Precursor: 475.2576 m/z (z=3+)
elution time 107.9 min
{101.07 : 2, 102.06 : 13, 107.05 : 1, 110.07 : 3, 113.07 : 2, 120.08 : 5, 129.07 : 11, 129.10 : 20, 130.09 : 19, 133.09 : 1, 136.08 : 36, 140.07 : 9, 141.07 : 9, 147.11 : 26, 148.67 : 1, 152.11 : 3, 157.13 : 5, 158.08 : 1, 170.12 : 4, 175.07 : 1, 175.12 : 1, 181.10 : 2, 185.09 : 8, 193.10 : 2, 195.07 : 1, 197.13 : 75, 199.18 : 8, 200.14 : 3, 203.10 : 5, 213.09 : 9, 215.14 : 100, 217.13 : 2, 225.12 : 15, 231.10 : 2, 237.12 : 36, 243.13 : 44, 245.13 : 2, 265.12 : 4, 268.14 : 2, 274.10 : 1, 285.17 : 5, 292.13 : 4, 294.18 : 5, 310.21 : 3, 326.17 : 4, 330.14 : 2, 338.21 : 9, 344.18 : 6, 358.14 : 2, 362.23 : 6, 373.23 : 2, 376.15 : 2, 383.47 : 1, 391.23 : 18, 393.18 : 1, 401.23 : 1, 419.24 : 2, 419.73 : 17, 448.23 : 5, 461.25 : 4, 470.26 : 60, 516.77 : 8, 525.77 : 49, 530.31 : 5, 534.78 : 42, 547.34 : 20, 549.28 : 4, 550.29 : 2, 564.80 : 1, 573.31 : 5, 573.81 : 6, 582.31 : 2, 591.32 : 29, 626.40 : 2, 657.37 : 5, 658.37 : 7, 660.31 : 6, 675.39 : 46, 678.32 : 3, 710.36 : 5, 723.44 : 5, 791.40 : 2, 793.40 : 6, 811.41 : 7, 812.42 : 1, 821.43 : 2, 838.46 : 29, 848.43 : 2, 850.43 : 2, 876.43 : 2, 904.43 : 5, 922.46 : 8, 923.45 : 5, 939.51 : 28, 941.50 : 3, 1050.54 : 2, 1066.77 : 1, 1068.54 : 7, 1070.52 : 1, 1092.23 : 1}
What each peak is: 215.14 (a2); 470.26 (y7++); 525.77 (y8-H2O++); 675.39 (y5); 243.13 (b2); 534.78 (y8++); 237.12 (internal TY-CO); 136.08 (Imm-Y); 591.32 (y9++); 838.46 (y6); 939.51 (y7); 147.11 (y1); 547.34 (y4); 129.10 (y1-H2O); 130.09 (y1-NH3); 391.23 (y3); 419.73 (y6++); 225.12 (b2-H2O); 102.06 (a1); 338.21 (b3-H2O); 213.09 (internal ET-H2O); 658.37 (y5-NH3); 1068.54 (y8); 344.18 (internal LET); 285.17 (internal QR); 294.18 (y2); 448.23 (internal YQR); 203.10 (internal ET-CO); 120.08 (Imm-F); 530.31 (y4-NH3); 326.17 (internal LET-H2O); 549.28 (internal TYQR); 265.12 (internal TY); 292.13 (internal YQ); 461.25 (y7-H2O++); 1050.54 (y8-H2O); 231.10 (internal ET); 821.43 (y6-NH3); 101.07 (Imm-Q); 245.13 (internal PF); 217.13 (internal PF-CO); 582.31 (y9-H2O++); 393.18 (internal TYQ); 401.23 (internal RPF)
Assignment: ELLETYQRPFK
Certainty: firm
Close rivals: none found
Chemical formula: C66H102N16O19; Matched intensity: 74%; Species: Helicobacter pylori; Precursor neutral mass: 1422.751 Da

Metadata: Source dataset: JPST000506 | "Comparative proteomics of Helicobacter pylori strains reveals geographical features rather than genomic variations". Experimental condition: organism: Helicobacter pylori. Proteins were cut into peptides with trypsin.